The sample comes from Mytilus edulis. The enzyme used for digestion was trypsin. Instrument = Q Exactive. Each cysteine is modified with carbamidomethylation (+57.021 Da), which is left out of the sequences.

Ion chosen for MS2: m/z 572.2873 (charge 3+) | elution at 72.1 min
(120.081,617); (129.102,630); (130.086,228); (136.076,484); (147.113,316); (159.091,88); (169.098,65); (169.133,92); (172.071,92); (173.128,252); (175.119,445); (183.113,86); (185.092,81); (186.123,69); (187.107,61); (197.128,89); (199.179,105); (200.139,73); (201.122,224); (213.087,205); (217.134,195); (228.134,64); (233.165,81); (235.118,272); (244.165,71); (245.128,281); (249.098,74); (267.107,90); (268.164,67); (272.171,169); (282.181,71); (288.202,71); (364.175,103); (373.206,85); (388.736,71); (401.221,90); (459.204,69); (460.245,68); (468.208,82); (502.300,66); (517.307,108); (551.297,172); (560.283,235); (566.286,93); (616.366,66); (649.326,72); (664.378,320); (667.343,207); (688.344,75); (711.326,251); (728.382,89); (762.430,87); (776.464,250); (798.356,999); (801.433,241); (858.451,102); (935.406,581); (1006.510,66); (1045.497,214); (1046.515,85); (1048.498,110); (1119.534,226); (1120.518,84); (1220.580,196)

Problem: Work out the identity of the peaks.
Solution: y6 at 798.356, imm. F at 120.081, y7 at 935.406, y1 at 175.119, int. PF at 245.128, b2 at 235.118, y5 at 711.326, y9^2+ at 560.283, y9 at 1119.534, b6 at 667.343, y10 at 1220.580, int. PF-CO at 217.134, y4 at 551.297, y8 at 1048.498, b3-H2O at 364.175, precursor-H2O^3+ at 566.286, b7-H2O at 762.430, y7^2+ at 468.208, y7-H2O^2+ at 459.204

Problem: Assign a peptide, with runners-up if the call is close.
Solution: {"HPFLTALHSCFQTR": "very high, 99%"}